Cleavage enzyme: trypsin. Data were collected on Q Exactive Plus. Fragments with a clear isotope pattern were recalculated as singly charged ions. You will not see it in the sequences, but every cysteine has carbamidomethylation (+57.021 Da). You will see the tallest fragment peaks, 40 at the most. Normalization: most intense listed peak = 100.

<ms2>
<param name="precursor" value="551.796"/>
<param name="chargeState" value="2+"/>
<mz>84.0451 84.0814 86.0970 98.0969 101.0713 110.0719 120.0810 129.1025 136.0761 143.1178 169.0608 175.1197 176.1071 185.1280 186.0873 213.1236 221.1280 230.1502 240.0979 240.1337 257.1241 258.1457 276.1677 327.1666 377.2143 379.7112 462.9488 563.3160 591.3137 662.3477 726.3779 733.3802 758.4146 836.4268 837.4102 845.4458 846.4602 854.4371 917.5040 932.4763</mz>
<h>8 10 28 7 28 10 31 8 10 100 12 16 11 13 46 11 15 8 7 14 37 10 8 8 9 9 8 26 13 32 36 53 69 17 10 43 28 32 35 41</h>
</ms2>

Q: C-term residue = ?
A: The residue is arginine (R).

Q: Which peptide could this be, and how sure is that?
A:
* GQALAAVDTTR, probability 99%

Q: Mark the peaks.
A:
175.1197	y1
276.1677	y2
377.2143	y3
591.3137	y5
662.3477	y6
733.3802	y7
846.4602	y8
917.5040	y9
186.0873	b2
257.1241	b3
726.3779	b8
169.0608	b2-NH3
240.0979	b3-NH3
84.0451	imm. Q-NH3
86.0970	imm. L/I
101.0713	imm. Q

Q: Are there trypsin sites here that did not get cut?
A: None were missed.

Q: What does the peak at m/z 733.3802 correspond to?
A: You are looking at y7 at m/z 733.3802, which corresponds to the last 7 residues (AAVDTTR), charge 1+.